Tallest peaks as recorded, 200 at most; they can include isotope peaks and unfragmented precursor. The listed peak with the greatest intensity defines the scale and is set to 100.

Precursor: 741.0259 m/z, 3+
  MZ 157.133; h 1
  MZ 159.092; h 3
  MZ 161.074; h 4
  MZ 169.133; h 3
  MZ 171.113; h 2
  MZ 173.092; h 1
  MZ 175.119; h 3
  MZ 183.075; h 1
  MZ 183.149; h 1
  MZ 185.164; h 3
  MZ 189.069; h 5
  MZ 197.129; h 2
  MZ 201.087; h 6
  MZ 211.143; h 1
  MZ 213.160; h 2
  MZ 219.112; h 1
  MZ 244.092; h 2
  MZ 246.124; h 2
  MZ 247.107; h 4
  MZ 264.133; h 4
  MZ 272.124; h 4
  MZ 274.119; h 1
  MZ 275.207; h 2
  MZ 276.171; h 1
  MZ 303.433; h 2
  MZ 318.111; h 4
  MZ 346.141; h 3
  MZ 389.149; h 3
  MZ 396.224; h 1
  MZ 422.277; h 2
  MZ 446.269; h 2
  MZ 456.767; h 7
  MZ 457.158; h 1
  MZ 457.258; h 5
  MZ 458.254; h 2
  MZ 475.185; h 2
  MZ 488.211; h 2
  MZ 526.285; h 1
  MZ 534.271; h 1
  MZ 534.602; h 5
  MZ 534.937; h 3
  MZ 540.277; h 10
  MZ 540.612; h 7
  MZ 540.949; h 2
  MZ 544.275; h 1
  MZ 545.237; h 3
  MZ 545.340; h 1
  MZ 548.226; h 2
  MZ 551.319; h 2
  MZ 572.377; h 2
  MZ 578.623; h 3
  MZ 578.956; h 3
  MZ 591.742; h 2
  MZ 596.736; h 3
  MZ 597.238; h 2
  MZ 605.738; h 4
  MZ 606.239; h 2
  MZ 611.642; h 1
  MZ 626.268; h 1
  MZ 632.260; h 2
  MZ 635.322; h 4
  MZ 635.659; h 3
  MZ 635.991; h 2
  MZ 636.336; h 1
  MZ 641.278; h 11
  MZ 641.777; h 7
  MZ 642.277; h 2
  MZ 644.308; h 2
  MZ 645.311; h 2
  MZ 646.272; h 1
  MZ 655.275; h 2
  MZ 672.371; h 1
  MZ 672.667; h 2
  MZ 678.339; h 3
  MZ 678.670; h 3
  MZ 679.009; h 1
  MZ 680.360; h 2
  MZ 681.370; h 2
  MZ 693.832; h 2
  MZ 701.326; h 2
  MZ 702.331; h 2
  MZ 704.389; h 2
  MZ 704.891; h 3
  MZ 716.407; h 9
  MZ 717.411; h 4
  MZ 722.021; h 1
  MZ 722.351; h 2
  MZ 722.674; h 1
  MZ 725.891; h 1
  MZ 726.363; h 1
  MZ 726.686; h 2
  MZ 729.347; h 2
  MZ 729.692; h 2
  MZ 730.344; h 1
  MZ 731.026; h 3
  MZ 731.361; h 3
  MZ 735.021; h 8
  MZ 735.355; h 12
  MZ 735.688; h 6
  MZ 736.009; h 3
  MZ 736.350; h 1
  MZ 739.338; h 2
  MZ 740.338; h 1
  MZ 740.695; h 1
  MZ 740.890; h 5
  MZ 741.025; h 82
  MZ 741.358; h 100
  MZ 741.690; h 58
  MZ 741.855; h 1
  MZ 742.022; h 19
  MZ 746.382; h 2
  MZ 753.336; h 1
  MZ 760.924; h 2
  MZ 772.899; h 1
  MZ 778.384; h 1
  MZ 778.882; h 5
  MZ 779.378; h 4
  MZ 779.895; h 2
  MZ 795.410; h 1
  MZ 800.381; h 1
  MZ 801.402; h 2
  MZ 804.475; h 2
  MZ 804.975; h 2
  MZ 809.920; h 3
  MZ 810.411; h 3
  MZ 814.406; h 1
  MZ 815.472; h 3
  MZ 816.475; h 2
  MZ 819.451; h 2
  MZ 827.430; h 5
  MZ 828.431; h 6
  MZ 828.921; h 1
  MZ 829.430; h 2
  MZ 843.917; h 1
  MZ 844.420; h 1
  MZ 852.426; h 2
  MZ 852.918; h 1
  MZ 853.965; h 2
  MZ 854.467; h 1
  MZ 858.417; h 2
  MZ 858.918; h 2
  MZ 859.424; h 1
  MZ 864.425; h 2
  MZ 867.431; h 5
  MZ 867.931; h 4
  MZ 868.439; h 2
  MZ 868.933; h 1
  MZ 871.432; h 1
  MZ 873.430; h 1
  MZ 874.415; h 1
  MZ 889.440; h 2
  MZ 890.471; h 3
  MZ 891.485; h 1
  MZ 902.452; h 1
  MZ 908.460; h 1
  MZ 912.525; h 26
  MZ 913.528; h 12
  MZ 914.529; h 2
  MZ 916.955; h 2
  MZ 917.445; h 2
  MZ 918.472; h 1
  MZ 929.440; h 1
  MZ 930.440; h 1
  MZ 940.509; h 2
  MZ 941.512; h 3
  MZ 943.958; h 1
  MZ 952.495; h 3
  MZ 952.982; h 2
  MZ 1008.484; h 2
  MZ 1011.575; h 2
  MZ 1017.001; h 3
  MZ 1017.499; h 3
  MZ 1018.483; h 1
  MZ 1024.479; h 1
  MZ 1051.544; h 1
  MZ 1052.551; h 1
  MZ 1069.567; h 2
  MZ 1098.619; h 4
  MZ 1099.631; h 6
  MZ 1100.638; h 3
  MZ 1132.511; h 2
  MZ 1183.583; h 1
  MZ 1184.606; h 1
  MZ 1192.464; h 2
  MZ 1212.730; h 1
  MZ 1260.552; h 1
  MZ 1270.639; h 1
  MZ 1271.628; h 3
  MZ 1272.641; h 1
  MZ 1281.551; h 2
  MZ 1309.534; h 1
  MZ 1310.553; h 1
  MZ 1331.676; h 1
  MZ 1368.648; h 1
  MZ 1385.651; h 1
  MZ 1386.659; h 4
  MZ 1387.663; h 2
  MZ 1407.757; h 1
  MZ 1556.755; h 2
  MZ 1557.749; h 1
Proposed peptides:
1) GMEAVDQGSPISVPVGNVTLGR with a calcium ion in place of two protons (+37.947 Da) (unlocalised) [highly likely, 90%]
Protein match: ATP synthase subunit beta (atpD, A0ABM5M1Y4); Location: 73-94
Matched peaks:
* 175.119 = y1 +R
* 446.269 = y4 +TLG
* 545.340 = y5 +V
* 716.407 = y7 +GN
* 815.472 = y8 +V
* 912.525 = y9 +P
* 456.767 = y9^2+
* 1011.575 = y10 +V
* 1098.619 = y11 +S
* 867.431 = y17^2+
* 916.955 = y18^2+ +V
* 952.495 = y19^2+ +A
* 635.322 = y19^3+
* 1017.001 = y20^2+ +E
* 678.339 = y20^3+
* 722.021 = y21^3+ +M
* 189.069 = b2 +GM
* 318.111 = b3 +E
* 389.149 = b4 +A
* 488.211 = b5 +V
* 1309.534 = b13
* 858.417 = y17-H2O^2+
* 908.460 = y18-NH3^2+
* 943.958 = y19-NH3^2+
* 1008.484 = y20-NH3^2+
* 1192.464 = b12-H2O
* 161.074 = a2
* 1281.551 = a13
* 735.021 = p-H2O^3+
* 735.355 = p-NH3^3+
* 741.025 = p^3+
* 635.659 = y19^3+ isotope
* 635.991 = y19^3+ 2nd isotope
* 678.670 = y20^3+ isotope
* 679.009 = y20^3+ 2nd isotope
* 717.411 = y7 isotope
* 722.351 = y21^3+ isotope
* 735.688 = p-NH3^3+ isotope
* 741.358 = p^3+ isotope
* 741.690 = p^3+ 2nd isotope
* 742.022 = p^3+ 3rd isotope
* 816.475 = y8 isotope
* 858.918 = y17-H2O^2+ isotope
* 859.424 = y17-H2O^2+ 2nd isotope
* 867.931 = y17^2+ isotope
* 868.439 = y17^2+ 2nd isotope
* 913.528 = y9 isotope
* 914.529 = y9 2nd isotope
* 1017.499 = y20^2+ isotope

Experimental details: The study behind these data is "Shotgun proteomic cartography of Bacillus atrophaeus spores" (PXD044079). The sample derives from Bacillus atrophaeus ATCC 9372. The sample: strain: ATCC 9372; material: spores; extract: SDS-PAGE single band, trypsin digest. The protein sample was treated with trypsin for digestion. The spectra were recorded on Q Exactive HF.